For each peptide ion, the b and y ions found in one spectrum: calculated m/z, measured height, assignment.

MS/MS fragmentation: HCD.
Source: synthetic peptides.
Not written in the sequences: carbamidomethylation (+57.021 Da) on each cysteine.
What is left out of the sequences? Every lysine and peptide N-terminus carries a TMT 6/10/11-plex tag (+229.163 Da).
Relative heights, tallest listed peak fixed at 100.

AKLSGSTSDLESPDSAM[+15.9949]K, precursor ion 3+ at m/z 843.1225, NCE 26
<pre>
productMz:1547.868 | intensity:5 | label:b11
productMz:1222.619 | intensity:7 | label:y9
productMz:1109.535 | intensity:11 | label:y8
productMz:1003.028 | intensity:7 | label:b16++
productMz:980.492 | intensity:30 | label:y7
productMz:967.510 | intensity:7 | label:b15++
productMz:923.994 | intensity:21 | label:b14++
productMz:893.460 | intensity:45 | label:y6
productMz:817.954 | intensity:100 | label:b12++
productMz:796.407 | intensity:7 | label:y5
productMz:774.438 | intensity:91 | label:b11++
productMz:709.916 | intensity:38 | label:b10++
productMz:681.380 | intensity:14 | label:y4
productMz:653.374 | intensity:82 | label:b9++
productMz:595.861 | intensity:12 | label:b8++
productMz:594.348 | intensity:5 | label:y3
productMz:552.345 | intensity:4 | label:b7++
productMz:523.311 | intensity:7 | label:y2
productMz:501.821 | intensity:5 | label:b6++
productMz:490.750 | intensity:29 | label:y7++
productMz:447.234 | intensity:43 | label:y6++
productMz:376.276 | intensity:11 | label:y1
</pre>

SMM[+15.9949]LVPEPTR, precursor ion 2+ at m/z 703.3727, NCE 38
<pre>
productMz:1033.526 | intensity:3 | label:b7
productMz:958.503 | intensity:2 | label:y8
productMz:811.467 | intensity:13 | label:y7
productMz:807.431 | intensity:12 | label:b5
productMz:708.362 | intensity:19 | label:b4
productMz:698.383 | intensity:10 | label:y6
productMz:599.315 | intensity:39 | label:y5
productMz:595.278 | intensity:14 | label:b3
productMz:448.243 | intensity:26 | label:b2
productMz:373.219 | intensity:100 | label:y3
productMz:317.202 | intensity:30 | label:b1
productMz:276.167 | intensity:7 | label:y2
productMz:175.119 | intensity:71 | label:y1
</pre>

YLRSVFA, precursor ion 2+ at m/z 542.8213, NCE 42
<pre>
productMz:692.409 | intensity:33 | label:y6
productMz:579.325 | intensity:19 | label:y5
productMz:506.318 | intensity:72 | label:b2
productMz:498.297 | intensity:17 | label:b6++
productMz:424.763 | intensity:24 | label:b5++
productMz:393.234 | intensity:100 | label:b1
productMz:375.229 | intensity:48 | label:b4++
productMz:237.123 | intensity:93 | label:y2
</pre>

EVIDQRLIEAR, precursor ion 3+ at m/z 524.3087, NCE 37
<pre>
productMz:814.451 | intensity:1 | label:b5
productMz:698.904 | intensity:2 | label:b10++
productMz:686.392 | intensity:59 | label:b4
productMz:663.385 | intensity:12 | label:b9++
productMz:606.857 | intensity:3 | label:y10++
productMz:601.367 | intensity:13 | label:y5
productMz:598.864 | intensity:3 | label:b8++
productMz:571.365 | intensity:10 | label:b3
productMz:542.322 | intensity:3 | label:b7++
productMz:488.283 | intensity:8 | label:y4
productMz:485.780 | intensity:5 | label:b6++
productMz:458.281 | intensity:17 | label:b2
productMz:443.267 | intensity:100 | label:y7++
productMz:379.238 | intensity:1 | label:y6++
productMz:375.199 | intensity:6 | label:y3
productMz:359.213 | intensity:12 | label:b1
productMz:246.156 | intensity:29 | label:y2
productMz:175.119 | intensity:9 | label:y1
</pre>

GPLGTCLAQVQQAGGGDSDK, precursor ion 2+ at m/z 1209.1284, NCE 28
<pre>
productMz:1226.677 | intensity:50 | label:b10
productMz:1191.580 | intensity:50 | label:y10
productMz:1127.608 | intensity:25 | label:b9
productMz:935.463 | intensity:25 | label:y8
productMz:864.426 | intensity:25 | label:y7
productMz:578.335 | intensity:75 | label:y3
productMz:376.276 | intensity:100 | label:y1
</pre>

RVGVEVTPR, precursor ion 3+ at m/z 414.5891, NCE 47
<pre>
productMz:856.489 | intensity:4 | label:y8
productMz:770.472 | intensity:18 | label:b5
productMz:757.420 | intensity:8 | label:y7
productMz:700.399 | intensity:3 | label:y6
productMz:641.430 | intensity:8 | label:b4
productMz:601.330 | intensity:19 | label:y5
productMz:542.361 | intensity:7 | label:b3
productMz:472.288 | intensity:29 | label:y4
productMz:435.274 | intensity:5 | label:b6++
productMz:385.740 | intensity:100 | label:b5++
productMz:373.219 | intensity:19 | label:y3
productMz:321.218 | intensity:16 | label:b4++
productMz:272.172 | intensity:50 | label:y2
productMz:271.684 | intensity:15 | label:b3++
productMz:243.174 | intensity:1 | label:b2++
productMz:193.639 | intensity:26 | label:b1++
productMz:175.119 | intensity:85 | label:y1
productMz:136.589 | intensity:1 | label:y2++
</pre>

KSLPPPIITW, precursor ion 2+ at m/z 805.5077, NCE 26
<pre>
productMz:1405.918 | intensity:2 | label:b9
productMz:1304.871 | intensity:26 | label:b8
productMz:1191.786 | intensity:18 | label:b7
productMz:884.597 | intensity:6 | label:b4
productMz:823.471 | intensity:28 | label:y7
productMz:787.544 | intensity:49 | label:b3
productMz:726.419 | intensity:7 | label:y6
productMz:703.463 | intensity:75 | label:b9++
productMz:674.460 | intensity:3 | label:b2
productMz:652.939 | intensity:100 | label:b8++
productMz:629.366 | intensity:2 | label:y5
productMz:596.397 | intensity:64 | label:b7++
productMz:587.428 | intensity:2 | label:b1
productMz:539.855 | intensity:3 | label:b6++
productMz:491.328 | intensity:7 | label:b5++
productMz:419.229 | intensity:3 | label:y3
productMz:306.145 | intensity:22 | label:y2
productMz:205.097 | intensity:5 | label:y1
</pre>

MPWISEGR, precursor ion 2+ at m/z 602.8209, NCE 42
<pre>
productMz:973.501 | intensity:2 | label:b6
productMz:844.431 | intensity:66 | label:y7
productMz:757.427 | intensity:8 | label:b4
productMz:747.378 | intensity:12 | label:y6
productMz:644.343 | intensity:36 | label:b3
productMz:561.299 | intensity:18 | label:y5
productMz:458.263 | intensity:14 | label:b2
productMz:448.215 | intensity:20 | label:y4
productMz:422.719 | intensity:1 | label:y7++
productMz:361.211 | intensity:99 | label:b1
productMz:232.140 | intensity:100 | label:y2
productMz:175.119 | intensity:50 | label:y1
</pre>

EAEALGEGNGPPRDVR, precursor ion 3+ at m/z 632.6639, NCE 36
<pre>
productMz:1157.564 | intensity:3 | label:b10
productMz:1100.542 | intensity:3 | label:b9
productMz:986.499 | intensity:2 | label:b8
productMz:929.478 | intensity:6 | label:b7
productMz:861.436 | intensity:5 | label:b15++
productMz:811.902 | intensity:100 | label:b14++
productMz:800.435 | intensity:7 | label:b6
productMz:769.390 | intensity:5 | label:y15++
productMz:754.389 | intensity:3 | label:b13++
productMz:743.414 | intensity:9 | label:b5
productMz:733.871 | intensity:2 | label:y14++
productMz:669.350 | intensity:5 | label:y13++
productMz:630.330 | intensity:14 | label:b4
productMz:559.292 | intensity:8 | label:b3
productMz:484.257 | intensity:7 | label:y9++
productMz:430.250 | intensity:3 | label:b2
productMz:398.725 | intensity:2 | label:y7++
productMz:389.214 | intensity:1 | label:y3
productMz:359.213 | intensity:6 | label:b1
productMz:274.187 | intensity:93 | label:y2
productMz:175.119 | intensity:18 | label:y1
</pre>

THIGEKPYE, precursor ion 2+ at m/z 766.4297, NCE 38
<pre>
productMz:1201.641 | intensity:27 | label:y8
productMz:1064.583 | intensity:38 | label:y7
productMz:951.498 | intensity:89 | label:y6
productMz:894.477 | intensity:9 | label:y5
productMz:767.425 | intensity:51 | label:b5
productMz:765.434 | intensity:47 | label:y4
productMz:692.903 | intensity:14 | label:b8++
productMz:638.382 | intensity:16 | label:b4
productMz:611.371 | intensity:7 | label:b7++
productMz:601.324 | intensity:13 | label:y8++
productMz:581.361 | intensity:52 | label:b3
productMz:562.845 | intensity:65 | label:b6++
productMz:468.277 | intensity:100 | label:b2
productMz:408.177 | intensity:19 | label:y3
productMz:331.218 | intensity:61 | label:b1
productMz:311.124 | intensity:5 | label:y2
</pre>

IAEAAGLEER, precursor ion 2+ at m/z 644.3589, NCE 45
<pre>
productMz:984.556 | intensity:2 | label:b8
productMz:945.464 | intensity:15 | label:y9
productMz:874.427 | intensity:4 | label:y8
productMz:855.514 | intensity:5 | label:b7
productMz:745.384 | intensity:20 | label:y7
productMz:742.430 | intensity:44 | label:b6
productMz:685.408 | intensity:22 | label:b5
productMz:674.347 | intensity:6 | label:y6
productMz:614.371 | intensity:39 | label:b4
productMz:603.310 | intensity:6 | label:y5
productMz:546.288 | intensity:3 | label:y4
productMz:543.334 | intensity:42 | label:b3
productMz:433.204 | intensity:5 | label:y3
productMz:414.291 | intensity:28 | label:b2
productMz:343.254 | intensity:48 | label:b1
productMz:304.162 | intensity:75 | label:y2
productMz:175.119 | intensity:100 | label:y1
</pre>